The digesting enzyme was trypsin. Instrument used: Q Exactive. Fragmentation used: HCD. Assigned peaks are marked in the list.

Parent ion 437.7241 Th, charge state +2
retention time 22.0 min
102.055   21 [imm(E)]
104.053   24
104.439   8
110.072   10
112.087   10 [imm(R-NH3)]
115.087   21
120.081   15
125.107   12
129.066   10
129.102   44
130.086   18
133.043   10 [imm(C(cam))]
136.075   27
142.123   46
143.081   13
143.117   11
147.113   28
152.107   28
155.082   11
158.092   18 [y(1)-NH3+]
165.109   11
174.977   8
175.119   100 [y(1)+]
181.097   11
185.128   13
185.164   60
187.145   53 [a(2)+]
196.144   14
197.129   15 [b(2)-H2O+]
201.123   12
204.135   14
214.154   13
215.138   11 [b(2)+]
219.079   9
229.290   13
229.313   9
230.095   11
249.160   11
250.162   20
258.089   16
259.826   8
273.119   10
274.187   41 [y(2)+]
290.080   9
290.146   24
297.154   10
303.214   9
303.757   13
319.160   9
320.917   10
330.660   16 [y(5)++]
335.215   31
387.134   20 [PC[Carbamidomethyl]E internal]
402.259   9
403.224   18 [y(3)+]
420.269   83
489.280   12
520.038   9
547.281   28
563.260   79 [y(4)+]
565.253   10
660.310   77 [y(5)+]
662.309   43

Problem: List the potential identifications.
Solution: LTPC[Carbamidomethyl]EVR
Match confidence: confident, 98%

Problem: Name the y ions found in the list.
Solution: y1, y2, y3, y4 and y5.

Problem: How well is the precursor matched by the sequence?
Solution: Calculation gives m/z 437.7262, hence an error of -4.8 ppm.

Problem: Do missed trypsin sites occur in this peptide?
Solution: None.

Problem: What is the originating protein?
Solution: GH11294p (SmydA-1, Q7K561), residues 433 to 439.